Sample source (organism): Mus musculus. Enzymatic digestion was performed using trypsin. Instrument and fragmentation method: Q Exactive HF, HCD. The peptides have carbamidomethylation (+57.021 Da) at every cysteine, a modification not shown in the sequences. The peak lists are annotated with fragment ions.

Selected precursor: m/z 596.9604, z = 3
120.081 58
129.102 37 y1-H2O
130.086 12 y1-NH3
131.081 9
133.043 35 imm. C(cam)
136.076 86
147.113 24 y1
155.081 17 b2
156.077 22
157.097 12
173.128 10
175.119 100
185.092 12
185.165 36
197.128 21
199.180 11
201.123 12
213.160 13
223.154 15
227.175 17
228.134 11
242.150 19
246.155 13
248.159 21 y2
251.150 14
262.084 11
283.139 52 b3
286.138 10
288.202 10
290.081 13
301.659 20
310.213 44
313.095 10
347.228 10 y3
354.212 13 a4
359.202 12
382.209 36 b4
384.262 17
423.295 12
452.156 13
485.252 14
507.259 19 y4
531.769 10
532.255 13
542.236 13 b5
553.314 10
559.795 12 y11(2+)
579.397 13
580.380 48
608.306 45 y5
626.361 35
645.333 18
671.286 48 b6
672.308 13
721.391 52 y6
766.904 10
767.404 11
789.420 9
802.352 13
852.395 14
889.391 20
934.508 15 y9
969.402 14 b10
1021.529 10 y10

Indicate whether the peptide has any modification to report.
No modifications to list.

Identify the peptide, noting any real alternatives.
* PGQVCEPSGGVLTCVTK | 99%

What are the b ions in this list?
b2, b3, b4, b5, b6 and b10.

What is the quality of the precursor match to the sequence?
Computed m/z 596.9588, giving +2.7 ppm error.